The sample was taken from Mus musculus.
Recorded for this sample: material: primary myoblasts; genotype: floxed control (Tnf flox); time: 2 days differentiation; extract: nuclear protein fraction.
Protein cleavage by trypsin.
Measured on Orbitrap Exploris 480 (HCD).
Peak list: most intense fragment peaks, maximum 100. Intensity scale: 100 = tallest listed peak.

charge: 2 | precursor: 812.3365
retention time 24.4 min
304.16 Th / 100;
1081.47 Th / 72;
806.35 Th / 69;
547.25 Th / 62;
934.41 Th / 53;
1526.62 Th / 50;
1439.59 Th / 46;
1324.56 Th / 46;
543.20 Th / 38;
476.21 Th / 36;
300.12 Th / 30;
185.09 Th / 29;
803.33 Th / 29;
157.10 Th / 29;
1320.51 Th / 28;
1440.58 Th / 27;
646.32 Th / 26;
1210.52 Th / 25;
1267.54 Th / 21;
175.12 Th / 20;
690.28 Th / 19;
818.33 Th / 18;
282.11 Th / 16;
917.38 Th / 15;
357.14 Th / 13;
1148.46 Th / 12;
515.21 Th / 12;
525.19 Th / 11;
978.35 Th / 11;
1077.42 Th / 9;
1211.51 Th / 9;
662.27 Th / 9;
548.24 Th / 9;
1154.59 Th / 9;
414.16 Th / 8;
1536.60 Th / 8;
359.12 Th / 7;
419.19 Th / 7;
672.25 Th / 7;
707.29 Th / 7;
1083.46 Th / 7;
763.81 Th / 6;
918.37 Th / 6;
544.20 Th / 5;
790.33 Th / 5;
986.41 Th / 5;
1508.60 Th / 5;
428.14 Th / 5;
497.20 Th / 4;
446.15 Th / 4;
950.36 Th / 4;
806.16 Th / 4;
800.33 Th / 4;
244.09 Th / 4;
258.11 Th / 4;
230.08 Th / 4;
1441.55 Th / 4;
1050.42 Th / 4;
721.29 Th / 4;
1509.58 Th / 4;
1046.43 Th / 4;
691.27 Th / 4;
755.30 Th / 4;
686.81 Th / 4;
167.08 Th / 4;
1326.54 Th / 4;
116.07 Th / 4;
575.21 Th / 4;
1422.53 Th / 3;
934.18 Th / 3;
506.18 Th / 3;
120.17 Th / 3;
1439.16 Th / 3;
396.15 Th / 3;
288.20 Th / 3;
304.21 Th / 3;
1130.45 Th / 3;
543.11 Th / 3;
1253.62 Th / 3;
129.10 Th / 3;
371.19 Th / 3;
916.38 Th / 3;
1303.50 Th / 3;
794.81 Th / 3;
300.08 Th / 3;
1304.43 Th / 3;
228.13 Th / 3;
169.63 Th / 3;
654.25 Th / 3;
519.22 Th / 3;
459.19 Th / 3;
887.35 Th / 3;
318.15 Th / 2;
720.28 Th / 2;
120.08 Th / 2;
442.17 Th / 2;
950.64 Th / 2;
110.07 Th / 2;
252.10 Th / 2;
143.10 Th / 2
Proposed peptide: PSDGGEFQC(cam)VAGDER
ID confidence: secure
Close rivals: none found
Modifications: carbamidomethylation on C9
Mass error: -2.9 ppm
Explained intensity: 80%
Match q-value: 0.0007
Neutral mass: 1622.658 Da
Labelled peaks: 120.08 is Imm-F; 157.10 is a2; 167.08 is b2-H2O; 175.12 is y1; 185.09 is b2; 228.13 is int VAG; 230.08 is int DGG; 244.09 is int GGE; 282.11 is b3-H2O; 300.12 is b3; 304.16 is y2; 357.14 is b4; 359.12 is int DGGE; 396.15 is b5-H2O; 414.16 is b5; 419.19 is y3; 459.19 is y8-NH3++; 476.21 is y4; 515.21 is a6; 525.19 is b6-H2O; 543.20 is b6; 547.25 is y5; 646.32 is y6; 690.28 is b7; 755.30 is y14-NH3++; 763.81 is y14++; 800.33 is b8-H2O; 803.33 is p-H2O++; 806.35 is y7; 818.33 is b8; 917.38 is y8-NH3; 934.41 is y8; 950.36 is a9; 978.35 is b9; 1081.47 is y9; 1130.45 is b11-H2O; 1148.46 is b11; 1210.52 is y10; 1267.54 is y11; 1303.50 is b13-NH3; 1320.51 is b13; 1324.56 is y12; 1439.59 is y13; 1508.60 is y14-H2O; 1509.58 is y14-NH3; 1526.62 is y14